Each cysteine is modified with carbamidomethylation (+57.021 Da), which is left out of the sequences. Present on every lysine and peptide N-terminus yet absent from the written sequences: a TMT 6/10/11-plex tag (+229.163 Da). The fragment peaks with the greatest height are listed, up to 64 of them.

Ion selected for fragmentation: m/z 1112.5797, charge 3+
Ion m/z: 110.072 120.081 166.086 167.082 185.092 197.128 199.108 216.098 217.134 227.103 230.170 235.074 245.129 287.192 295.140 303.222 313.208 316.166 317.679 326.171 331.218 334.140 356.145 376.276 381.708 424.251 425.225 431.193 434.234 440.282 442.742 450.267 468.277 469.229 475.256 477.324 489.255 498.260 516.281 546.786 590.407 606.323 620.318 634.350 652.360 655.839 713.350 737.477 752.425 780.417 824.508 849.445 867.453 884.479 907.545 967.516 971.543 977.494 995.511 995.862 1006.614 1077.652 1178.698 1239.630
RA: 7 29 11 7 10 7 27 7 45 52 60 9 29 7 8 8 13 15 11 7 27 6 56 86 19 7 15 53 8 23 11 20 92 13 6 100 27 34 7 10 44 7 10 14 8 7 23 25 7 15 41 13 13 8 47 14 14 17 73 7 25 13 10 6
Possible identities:
  THPSQSQPFADLSPEELTAVM(ox)SFLTK - 99%
Modifications: oxidation on M21; Calculated monoisotopic mass: 3334.7161 Da; Precursor error: +0.4 ppm; Cleavages seen: 16 of 25; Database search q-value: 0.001; Source protein: Amine oxidase [copper-containing] 3 (Aoc3, O70423); Stretches of unproven order: P3-S4, L12-V20
Explained peaks: [(110.072, "Imm-H"), (120.081, "Imm-F"), (167.082, "int. PS-18"), (185.092, "int. PS"), (199.108, "int. PE-28"), (216.098, "int. SQ"), (217.134, "int. PF-28"), (227.103, "int. PE"), (230.170, "whole tag"), (235.074, "int. M(ox)S"), (245.129, "int. PF"), (287.192, "y3-17^2"), (303.222, "a1"), (316.166, "int. PFA"), (317.679, "b4-18^2"), (331.218, "b1"), (334.140, "int. FAD"), (356.145, "int. PEE"), (376.276, "y1"), (381.708, "b5-18^2"), (425.225, "b6-18^2"), (431.193, "int. PFAD"), (434.234, "b6^2"), (440.282, "a2"), (450.267, "b2-18"), (468.277, "b2"), (469.229, "int. PEEL"), (477.324, "y2"), (489.255, "b7-18^2"), (498.260, "b7^2"), (546.786, "b8^2"), (590.407, "y3"), (620.318, "b9^2"), (634.350, "b4-18"), (652.360, "b4"), (655.839, "b10^2"), (713.350, "b11^2"), (737.477, "y4"), (752.425, "a5"), (780.417, "b5"), (824.508, "y5"), (849.445, "b6-18"), (867.453, "b6"), (907.545, "y6-64"), (967.516, "a7"), (971.543, "y6"), (977.494, "b7-18"), (995.511, "b7"), (1006.614, "y7-64"), (1077.652, "y8-64"), (1178.698, "y9-64"), (1239.630, "b9")]

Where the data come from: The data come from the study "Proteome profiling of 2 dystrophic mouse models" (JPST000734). The sample under study is from Mus musculus. Sample conditions: strain: C57BL/6 background; material: tibialis anterior muscle; health: mixed: healthy and Duchenne muscular dystrophy models; multiplexed genotypes: wild type, mdx, mdx52 (3 mice each); fraction: IEF fraction 64. Enzymatic digestion was performed using trypsin. Fragmentation by HCD; spectra measured on Q Exactive.